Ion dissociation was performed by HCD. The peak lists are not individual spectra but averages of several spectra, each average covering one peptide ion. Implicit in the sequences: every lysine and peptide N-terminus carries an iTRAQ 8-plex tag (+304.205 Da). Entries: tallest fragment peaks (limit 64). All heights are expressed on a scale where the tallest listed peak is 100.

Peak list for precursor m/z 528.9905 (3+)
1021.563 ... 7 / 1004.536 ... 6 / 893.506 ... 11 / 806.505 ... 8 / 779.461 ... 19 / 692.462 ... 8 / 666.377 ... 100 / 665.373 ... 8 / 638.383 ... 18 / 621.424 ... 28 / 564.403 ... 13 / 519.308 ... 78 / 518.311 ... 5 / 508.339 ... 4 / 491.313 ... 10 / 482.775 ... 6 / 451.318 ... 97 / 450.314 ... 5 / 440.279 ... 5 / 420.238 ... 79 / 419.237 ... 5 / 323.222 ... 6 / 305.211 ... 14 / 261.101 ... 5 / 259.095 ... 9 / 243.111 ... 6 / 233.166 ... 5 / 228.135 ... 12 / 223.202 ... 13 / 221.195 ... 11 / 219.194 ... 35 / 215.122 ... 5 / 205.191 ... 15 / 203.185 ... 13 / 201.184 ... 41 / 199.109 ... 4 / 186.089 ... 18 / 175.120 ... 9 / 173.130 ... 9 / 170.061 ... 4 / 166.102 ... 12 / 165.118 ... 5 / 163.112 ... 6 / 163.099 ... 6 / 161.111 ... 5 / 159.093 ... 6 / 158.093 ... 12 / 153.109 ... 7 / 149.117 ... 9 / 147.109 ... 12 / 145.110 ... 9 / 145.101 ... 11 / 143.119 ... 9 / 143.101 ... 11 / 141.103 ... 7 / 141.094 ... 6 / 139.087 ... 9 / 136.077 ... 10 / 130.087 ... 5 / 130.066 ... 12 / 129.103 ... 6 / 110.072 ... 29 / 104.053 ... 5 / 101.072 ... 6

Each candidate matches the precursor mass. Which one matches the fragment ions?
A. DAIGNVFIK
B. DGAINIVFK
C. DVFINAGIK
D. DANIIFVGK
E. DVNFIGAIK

C, namely DVFINAGIK.

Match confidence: high, 99%
Ions assigned: 158.093 (int(NA-CO)); 186.089 (int(NA)); 228.135 (int(IN)); 243.111 (int(NAG)); 305.211 (intact tag); 420.238 (b1); 451.318 (y1); 491.313 (a2); 519.308 (b2); 564.403 (y2); 621.424 (y3); 638.383 (a3); 666.377 (b3); 692.462 (y4); 779.461 (b4); 806.505 (y5); 893.506 (b5); 1004.536 (b7-NH3); 1021.563 (b7)